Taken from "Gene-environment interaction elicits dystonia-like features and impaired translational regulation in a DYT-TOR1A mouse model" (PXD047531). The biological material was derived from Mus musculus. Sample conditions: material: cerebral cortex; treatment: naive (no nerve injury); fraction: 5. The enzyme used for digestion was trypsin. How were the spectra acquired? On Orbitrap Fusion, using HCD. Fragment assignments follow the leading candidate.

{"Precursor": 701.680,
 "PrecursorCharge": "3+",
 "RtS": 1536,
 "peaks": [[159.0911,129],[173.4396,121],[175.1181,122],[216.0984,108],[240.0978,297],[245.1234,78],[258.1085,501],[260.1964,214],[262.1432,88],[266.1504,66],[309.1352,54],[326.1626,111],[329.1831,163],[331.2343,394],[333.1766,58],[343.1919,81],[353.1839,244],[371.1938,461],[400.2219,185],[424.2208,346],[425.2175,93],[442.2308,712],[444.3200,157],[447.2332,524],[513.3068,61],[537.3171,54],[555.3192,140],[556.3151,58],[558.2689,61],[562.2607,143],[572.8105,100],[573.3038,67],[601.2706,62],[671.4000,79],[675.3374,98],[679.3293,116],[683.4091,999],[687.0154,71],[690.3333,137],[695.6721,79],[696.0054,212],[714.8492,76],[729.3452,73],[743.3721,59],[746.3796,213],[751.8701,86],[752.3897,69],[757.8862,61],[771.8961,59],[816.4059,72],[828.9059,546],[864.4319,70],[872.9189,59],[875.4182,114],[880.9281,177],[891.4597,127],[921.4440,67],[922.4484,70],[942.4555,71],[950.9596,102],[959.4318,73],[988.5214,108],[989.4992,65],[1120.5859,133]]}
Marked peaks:
mz,ion
175.1181,y1 +R
447.2332,y4 +ANS
562.2607,y5 +D
675.3374,y6 +L
746.3796,y7 +A
875.4182,y8 +E
988.5214,y9 +L
572.8105,y10++ +R
751.8701,y13++ +QTE
816.4059,y14++ +E
880.9281,y15++ +E
343.1919,b2 +WR
601.2706,b4 +EE
729.3452,b5 +Q
959.4318,b7 +TE
558.2689,b8++ +R
679.3293,b10++ +LE
714.8492,b11++ +A
828.9059,b13++ +LD
864.4319,b14++ +A
921.4440,b15++ +N
245.1234,y2-NH3
743.3721,y13-NH3++
326.1626,b2-NH3
695.6721,p-H2O+++
696.0054,p-NH3+++
371.1938,internal ALDA
159.0911,Imm-W
Candidate sequences:
1. WREEQTERLEALDANSR - 0.99
Modified residues: none; Cleavages seen: 14 of 16; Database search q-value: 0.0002; Organism: Mus musculus; Precursor neutral mass: 2102.018 Da